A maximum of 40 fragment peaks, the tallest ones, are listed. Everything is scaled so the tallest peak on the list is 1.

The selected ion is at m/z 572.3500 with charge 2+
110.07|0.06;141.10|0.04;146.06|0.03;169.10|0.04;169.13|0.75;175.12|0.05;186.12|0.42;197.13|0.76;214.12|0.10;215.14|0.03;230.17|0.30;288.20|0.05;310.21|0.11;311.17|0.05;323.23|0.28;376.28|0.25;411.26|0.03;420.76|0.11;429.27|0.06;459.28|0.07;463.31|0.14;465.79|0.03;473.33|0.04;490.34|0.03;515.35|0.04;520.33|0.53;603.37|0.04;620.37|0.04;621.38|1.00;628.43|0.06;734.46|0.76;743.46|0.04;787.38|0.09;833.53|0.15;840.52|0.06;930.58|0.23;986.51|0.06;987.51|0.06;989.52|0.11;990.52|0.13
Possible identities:
#1 NVPVITGSK(tmt) (99%)
Modifications: a TMT 6/10/11-plex tag on K9 | Elemental formula: C48[13C]4H91N12[15N]O15 | Theoretical neutral mass: 1142.6862 Da | Intensity explained: 79% | From protein: Prohibitin 1 (Phb1, P67778) | Protein's organism: Mus musculus
Interpreted peaks: y4 (621.38); y5 (734.46); internal VP (197.13); internal VP-CO (169.13); y3 (520.33); a2 (186.12); intact tag (230.17); y1 (376.28); y7 (930.58); y6 (833.53); y2 (463.31); internal PVI (310.21); b2 (214.12); b3 (311.17); y4-H2O (603.37); internal IT (215.14); y7^2+ (465.79); internal PVIT (411.26)

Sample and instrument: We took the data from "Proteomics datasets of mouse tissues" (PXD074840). The sample was taken from Mus musculus. The sample: strain: C57BL/6N; sex: male and female mixed in TMT set. Proteins were proteolysed with trypsin. Recorded with HCD fragmentation (instrument: Orbitrap Exploris 240).